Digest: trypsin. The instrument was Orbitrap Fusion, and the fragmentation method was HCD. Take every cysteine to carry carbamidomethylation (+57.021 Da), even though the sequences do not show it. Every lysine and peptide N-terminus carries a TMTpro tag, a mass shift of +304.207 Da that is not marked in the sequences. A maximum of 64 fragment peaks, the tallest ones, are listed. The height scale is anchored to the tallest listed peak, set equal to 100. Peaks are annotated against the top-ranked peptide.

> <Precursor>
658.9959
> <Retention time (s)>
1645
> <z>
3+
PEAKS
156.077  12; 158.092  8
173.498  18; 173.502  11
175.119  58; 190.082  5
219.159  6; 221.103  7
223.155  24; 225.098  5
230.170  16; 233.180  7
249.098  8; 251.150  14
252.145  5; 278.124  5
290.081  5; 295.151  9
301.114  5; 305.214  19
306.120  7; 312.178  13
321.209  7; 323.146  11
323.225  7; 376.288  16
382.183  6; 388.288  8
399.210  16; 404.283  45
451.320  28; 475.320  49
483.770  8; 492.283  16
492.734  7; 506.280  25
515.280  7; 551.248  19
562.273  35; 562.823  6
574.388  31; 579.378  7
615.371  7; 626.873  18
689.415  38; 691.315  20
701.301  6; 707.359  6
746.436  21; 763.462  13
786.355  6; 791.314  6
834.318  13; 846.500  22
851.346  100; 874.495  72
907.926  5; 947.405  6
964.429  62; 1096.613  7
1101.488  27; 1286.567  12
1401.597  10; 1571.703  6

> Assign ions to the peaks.
| m/z | ion |
|---|---|
| 851.346 | y6 |
| 874.495 | b6 |
| 964.429 | y7 |
| 175.119 | y1 |
| 475.320 | b2 |
| 404.283 | b1 |
| 689.415 | b4 |
| 562.273 | y4 |
| 574.388 | b3 |
| 1101.488 | y8 |
| 506.280 | b7²⁺ |
| 223.155 | int HI-CO |
| 846.500 | a6 |
| 746.436 | b5 |
| 691.315 | y5 |
| 551.248 | y8²⁺ |
| 305.214 | cleaved tag |
| 399.210 | y3 |
| 376.288 | a1 |
| 251.150 | int HI |
| 312.178 | y2 |
| 834.318 | y6-NH3 |
| 1286.567 | y10 |
| 323.146 | int GQH |
| 1401.597 | y11 |
| 295.151 | y2-NH3 |
| 158.092 | y1-NH3 |
| 1571.703 | y13 |
| 707.359 | b10²⁺ |
| 562.823 | b8²⁺ |
| 382.183 | y3-NH3 |
| 786.355 | y13²⁺ |
| 947.405 | y7-NH3 |
| 701.301 | y11²⁺ |
| 301.114 | int DGQ |
| 225.098 | int SH |
| 290.081 | int CE |

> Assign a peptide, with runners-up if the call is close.
VAVDGQHICEYSHR [very strong, 99%]